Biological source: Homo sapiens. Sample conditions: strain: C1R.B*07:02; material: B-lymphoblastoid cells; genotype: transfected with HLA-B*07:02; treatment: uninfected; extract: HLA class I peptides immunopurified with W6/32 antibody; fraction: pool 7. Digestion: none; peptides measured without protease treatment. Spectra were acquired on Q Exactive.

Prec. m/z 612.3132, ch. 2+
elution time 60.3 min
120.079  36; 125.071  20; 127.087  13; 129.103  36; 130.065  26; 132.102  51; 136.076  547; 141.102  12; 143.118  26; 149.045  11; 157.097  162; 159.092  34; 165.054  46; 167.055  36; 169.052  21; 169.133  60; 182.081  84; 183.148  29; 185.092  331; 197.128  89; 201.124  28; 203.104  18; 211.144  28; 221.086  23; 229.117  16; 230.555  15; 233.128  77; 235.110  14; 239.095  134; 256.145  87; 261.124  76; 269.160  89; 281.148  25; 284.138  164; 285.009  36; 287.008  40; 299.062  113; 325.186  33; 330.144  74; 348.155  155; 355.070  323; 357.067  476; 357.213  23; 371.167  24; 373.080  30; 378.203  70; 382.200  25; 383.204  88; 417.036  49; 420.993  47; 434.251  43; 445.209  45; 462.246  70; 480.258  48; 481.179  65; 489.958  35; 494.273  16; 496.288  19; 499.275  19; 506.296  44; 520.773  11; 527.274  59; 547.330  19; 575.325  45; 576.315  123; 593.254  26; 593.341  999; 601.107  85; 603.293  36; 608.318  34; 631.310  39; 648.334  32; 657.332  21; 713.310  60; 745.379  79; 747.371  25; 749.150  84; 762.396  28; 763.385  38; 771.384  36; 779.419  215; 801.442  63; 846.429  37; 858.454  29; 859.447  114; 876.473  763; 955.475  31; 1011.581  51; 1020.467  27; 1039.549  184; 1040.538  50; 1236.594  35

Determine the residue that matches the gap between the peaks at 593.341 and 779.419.
With a residue mass of 186.079, tryptophan (W) matches the gap of 186.078.

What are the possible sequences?
  SPYPWPLNHI (99%)

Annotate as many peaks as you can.
132.10 = y1+, 136.08 = Imm-Y, 157.10 = a2+, 159.09 = Imm-W, 183.15 = int(PL-CO), 185.09 = b2+, 211.14 = int(PL), 233.13 = int(PY-CO), 256.15 = int(PW-CO), 261.12 = int(PY), 269.16 = y2+, 284.14 = int(PW), 325.19 = int(PLN), 330.14 = b3-H2O+, 348.16 = b3+, 383.20 = y3+, 445.21 = b4+, 462.25 = int(PLNH), 494.27 = int(PWPL), 496.29 = y4+, 576.32 = y5-NH3+, 593.34 = y5+, 608.32 = int(PWPLN), 745.38 = int(PWPLNH), 762.40 = y6-NH3+, 779.42 = y6+, 859.45 = y7-NH3+, 876.47 = y7+, 955.48 = b8+